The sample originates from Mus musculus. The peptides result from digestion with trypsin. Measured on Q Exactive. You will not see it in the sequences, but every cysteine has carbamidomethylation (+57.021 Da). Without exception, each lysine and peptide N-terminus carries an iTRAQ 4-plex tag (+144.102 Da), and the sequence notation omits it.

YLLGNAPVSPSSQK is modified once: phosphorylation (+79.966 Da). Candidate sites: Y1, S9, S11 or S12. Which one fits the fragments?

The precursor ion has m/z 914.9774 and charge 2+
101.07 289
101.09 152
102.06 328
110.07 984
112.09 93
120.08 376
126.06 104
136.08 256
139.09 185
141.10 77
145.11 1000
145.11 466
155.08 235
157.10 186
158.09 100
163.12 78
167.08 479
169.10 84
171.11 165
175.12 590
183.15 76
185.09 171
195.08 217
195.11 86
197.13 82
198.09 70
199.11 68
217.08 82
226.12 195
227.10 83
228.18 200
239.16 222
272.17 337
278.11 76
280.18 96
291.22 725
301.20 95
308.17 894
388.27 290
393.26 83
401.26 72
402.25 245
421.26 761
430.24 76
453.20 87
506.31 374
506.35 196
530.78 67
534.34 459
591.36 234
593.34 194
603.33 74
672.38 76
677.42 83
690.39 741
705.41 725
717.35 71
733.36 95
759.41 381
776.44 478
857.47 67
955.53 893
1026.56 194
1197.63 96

The peptide is YLLGNAPVS(ph)PSSQK, with the modification on S9. S9, not S11, is consistent with y4 at 593.34 and y5 at 690.39. Modification at S9 explains y3 at 506.31, y4 at 593.34 and y5 at 690.39; modification at S12 does not. With the modification on S9 there is a fit to b1 at 308.17, b2 at 421.26 and b5 at 705.41; with it on Y1 there is not.

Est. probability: 99%
Peak identities: 101.07 -> Q immonium, 136.08 -> Y immonium, 141.10 -> internal-AP-28, 145.11 -> whole tag, 157.10 -> internal-PS-28, 167.08 -> internal-PS-18, 169.10 -> internal-AP, 171.11 -> internal-LG, 185.09 -> internal-PS, 197.13 -> internal-PV, 280.18 -> a1, 291.22 -> y1, 308.17 -> b1, 393.26 -> a2, 401.26 -> y2-18, 402.25 -> y2-17, 421.26 -> b2, 506.31 -> y3, 506.35 -> a3, 534.34 -> b3, 591.36 -> b4, 593.34 -> y4, 672.38 -> y5-18, 690.39 -> y5, 705.41 -> b5, 759.41 -> b6-17, 776.44 -> b6, 955.53 -> b8-17, 1197.63 -> y11-98